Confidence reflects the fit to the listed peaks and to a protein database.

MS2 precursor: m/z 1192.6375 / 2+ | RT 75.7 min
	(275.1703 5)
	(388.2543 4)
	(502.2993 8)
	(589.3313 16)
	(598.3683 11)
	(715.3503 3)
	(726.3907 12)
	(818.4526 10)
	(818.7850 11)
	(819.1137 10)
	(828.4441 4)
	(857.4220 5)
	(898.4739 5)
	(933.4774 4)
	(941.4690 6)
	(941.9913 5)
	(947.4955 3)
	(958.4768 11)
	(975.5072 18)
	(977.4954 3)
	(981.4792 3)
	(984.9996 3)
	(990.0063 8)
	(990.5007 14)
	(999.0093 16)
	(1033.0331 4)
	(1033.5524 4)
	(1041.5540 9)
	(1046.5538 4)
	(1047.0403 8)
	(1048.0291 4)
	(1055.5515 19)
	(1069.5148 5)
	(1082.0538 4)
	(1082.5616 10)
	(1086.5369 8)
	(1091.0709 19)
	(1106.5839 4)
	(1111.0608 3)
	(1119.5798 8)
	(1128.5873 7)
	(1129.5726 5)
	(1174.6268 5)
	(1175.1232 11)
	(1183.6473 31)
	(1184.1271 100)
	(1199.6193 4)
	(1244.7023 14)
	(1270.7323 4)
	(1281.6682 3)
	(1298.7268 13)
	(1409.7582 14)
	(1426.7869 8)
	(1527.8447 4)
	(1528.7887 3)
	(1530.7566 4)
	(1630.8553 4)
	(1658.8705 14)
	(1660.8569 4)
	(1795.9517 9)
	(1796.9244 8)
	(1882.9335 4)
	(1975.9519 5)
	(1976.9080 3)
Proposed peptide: QMLGERLFPLIQTMHSNLAGK (prob. 0.99)
Molecular formula: C105H174N30O29S2; Theoretical neutral mass: 2383.2504 Da; From protein: Polyadenylate-binding protein (Pabpc4, Q6PHQ9); Taxon: Mus musculus; Order not fixed by the main ion series: Q1-R6, P9-L10
Fragment matches:
	(275.1703 5) y3
	(388.2543 4) y4
	(502.2993 8) y5
	(589.3313 16) y6
	(598.3683 11) ?
	(715.3503 3) b6
	(726.3907 12) y7
	(818.4526 10) ?
	(818.7850 11) ?
	(819.1137 10) ?
	(828.4441 4) b7
	(857.4220 5) y8
	(898.4739 5) b15²⁺
	(933.4774 4) b16-NH3²⁺
	(941.4690 6) ?
	(941.9913 5) b16²⁺
	(947.4955 3) ?
	(958.4768 11) y9
	(975.5072 18) b8
	(977.4954 3) ?
	(981.4792 3) ?
	(984.9996 3) ?
	(990.0063 8) b17-H2O²⁺
	(990.5007 14) b17-NH3²⁺
	(999.0093 16) b17²⁺
	(1033.0331 4) ?
	(1033.5524 4) ?
	(1041.5540 9) ?
	(1046.5538 4) b18-H2O²⁺
	(1047.0403 8) b18-NH3²⁺
	(1048.0291 4) ?
	(1055.5515 19) b18²⁺
	(1069.5148 5) y10-NH3
	(1082.0538 4) b19-H2O²⁺
	(1082.5616 10) b19-NH3²⁺
	(1086.5369 8) y10
	(1091.0709 19) b19²⁺
	(1106.5839 4) ?
	(1111.0608 3) b20-NH3²⁺
	(1119.5798 8) b20²⁺
	(1128.5873 7) ?
	(1129.5726 5) ?
	(1174.6268 5) ?
	(1175.1232 11) ?
	(1183.6473 31) ?
	(1184.1271 100) precursor-NH3²⁺
	(1199.6193 4) y11
	(1244.7023 14) ?
	(1270.7323 4) a11
	(1281.6682 3) ?
	(1298.7268 13) b11
	(1409.7582 14) y13
	(1426.7869 8) b12
	(1527.8447 4) b13
	(1528.7887 3) ?
	(1530.7566 4) ?
	(1630.8553 4) ?
	(1658.8705 14) b14
	(1660.8569 4) ?
	(1795.9517 9) b15
	(1796.9244 8) ?
	(1882.9335 4) ?
	(1975.9519 5) ?
	(1976.9080 3) ?

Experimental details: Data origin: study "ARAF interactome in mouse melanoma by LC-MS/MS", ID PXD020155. The sample was taken from Mus musculus. Sample conditions: strain: NRAS-mutated mouse melanoma cells; material: cultured melanoma cells; medium: HAM F-12 with 10% fetal bovine serum; extract: anti-ARAF immunoprecipitation, on-bead tryptic digest. The protease here was trypsin. The peptide ions were fragmented by HCD; the mass spectrometer was Q Exactive HF-X.